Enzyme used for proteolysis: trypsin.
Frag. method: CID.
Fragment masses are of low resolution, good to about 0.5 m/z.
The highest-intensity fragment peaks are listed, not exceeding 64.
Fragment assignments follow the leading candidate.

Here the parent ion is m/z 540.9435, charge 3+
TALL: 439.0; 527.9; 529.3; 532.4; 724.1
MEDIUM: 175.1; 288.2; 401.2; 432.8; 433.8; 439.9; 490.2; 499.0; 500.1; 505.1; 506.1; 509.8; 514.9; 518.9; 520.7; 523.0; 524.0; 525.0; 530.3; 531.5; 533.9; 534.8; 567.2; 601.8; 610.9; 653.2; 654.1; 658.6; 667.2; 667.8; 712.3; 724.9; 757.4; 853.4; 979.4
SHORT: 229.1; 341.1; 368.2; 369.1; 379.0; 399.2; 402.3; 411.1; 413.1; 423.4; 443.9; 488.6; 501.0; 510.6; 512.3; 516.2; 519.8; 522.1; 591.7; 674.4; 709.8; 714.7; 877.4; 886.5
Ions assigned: 175.1 = y1 +R, 288.2 = y2 +L, 401.2 = y3 +I, 529.3 = y4 +Q, 757.4 = y6 +DI, 379.0 = y6(2+), 886.5 = y7 +E, 443.9 = y7(2+), 527.9 = y9(2+) +PA, 399.2 = b3 +THC[Carbamidomethyl], 567.2 = b5 +PA, 368.2 = b7(2+) +PA, 432.8 = b8(2+) +E, 979.4 = b9 +D, 490.2 = b9(2+), 610.9 = b11(2+) +IQ, 667.2 = b12(2+) +I, 724.1 = b13(2+) +L, 512.3 = y4-NH3, 601.8 = b11-H2O(2+), 714.7 = b13-H2O(2+), 534.8 = p-H2O(3+), 402.3 = y3 isotope, 530.3 = y4 isotope
Best match: THC[Carbamidomethyl]PAPAEDIQILR (99%)
PTMs: carbamidomethylation on C3; Monoisotopic mass: 1619.8090 Da; Error: -0.2 ppm; Share of listed intensity explained: 45%; Backbone bonds with an ion: 9 of 13; Precursor neutral mass: 1619.809 Da; Residues the ladder does not order: T1-C3, P4-A5, P6-A7